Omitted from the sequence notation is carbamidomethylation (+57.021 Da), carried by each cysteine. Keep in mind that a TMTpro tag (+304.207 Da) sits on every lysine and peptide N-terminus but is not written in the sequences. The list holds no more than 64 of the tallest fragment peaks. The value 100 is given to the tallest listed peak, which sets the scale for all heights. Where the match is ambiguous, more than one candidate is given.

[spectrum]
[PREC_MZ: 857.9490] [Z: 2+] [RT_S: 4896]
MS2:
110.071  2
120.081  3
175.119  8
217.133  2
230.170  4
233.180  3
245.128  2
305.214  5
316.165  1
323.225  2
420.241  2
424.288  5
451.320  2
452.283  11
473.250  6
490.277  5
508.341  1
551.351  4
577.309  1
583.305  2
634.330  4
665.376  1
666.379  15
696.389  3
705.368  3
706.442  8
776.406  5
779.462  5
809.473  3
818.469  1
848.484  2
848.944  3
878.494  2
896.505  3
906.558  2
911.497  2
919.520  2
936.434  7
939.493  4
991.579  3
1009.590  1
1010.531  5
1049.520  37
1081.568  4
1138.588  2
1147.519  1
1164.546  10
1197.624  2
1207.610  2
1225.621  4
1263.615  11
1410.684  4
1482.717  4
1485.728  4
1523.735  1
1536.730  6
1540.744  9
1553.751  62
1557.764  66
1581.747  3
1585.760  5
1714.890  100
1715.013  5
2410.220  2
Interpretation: FVDLCAAGSPFAR
Confidence in the match: 99%
Precursor mass error: +0.1 ppm; Matched intensity: 55%; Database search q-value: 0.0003; Neutral mass: 1713.883 Da; Stretches of unproven order: P10-A12
Peak labels:
* 175.119 = y1 +R
* 490.277 = y4 +PFA
* 577.309 = y5 +S
* 634.330 = y6 +G
* 705.368 = y7 +A
* 776.406 = y8 +A
* 936.434 = y9 +C
* 1049.520 = y10 +L
* 1164.546 = y11 +D
* 1263.615 = y12 +V
* 452.283 = b1 +F
* 551.351 = b2 +V
* 666.379 = b3 +D
* 779.462 = b4 +L
* 939.493 = b5 +C
* 1010.531 = b6 +A
* 1081.568 = b7 +A
* 1138.588 = b8 +G
* 1225.621 = b9 +S
* 473.250 = y4-NH3
* 1147.519 = y11-NH3
* 1207.610 = b9-H2O
* 424.288 = a1
* 911.497 = a5
* 1197.624 = a9
* 848.944 = p-H2O++
* 1714.890 = p
* 316.165 = internal PFA
* 120.081 = Imm-F
* 305.214 = whole tag
Probable co-eluting peptide: DYLLSLPTGK (2+, m/z 858.02): y1 451.320, y2 508.341, b2 583.305, b3 696.389, y4 706.442, b4 809.473, b5 896.505, y6 906.558, b6 1009.590

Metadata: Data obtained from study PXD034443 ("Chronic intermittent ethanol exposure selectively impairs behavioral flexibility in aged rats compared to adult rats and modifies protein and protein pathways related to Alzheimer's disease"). Species: Rattus norvegicus. Sample conditions: material: hippocampus; time: aged (70 weeks old at start); tmt mix: ethanol gavage and water gavage rats; fraction: 13. enzyme=trypsin. Acquired on Q Exactive HF.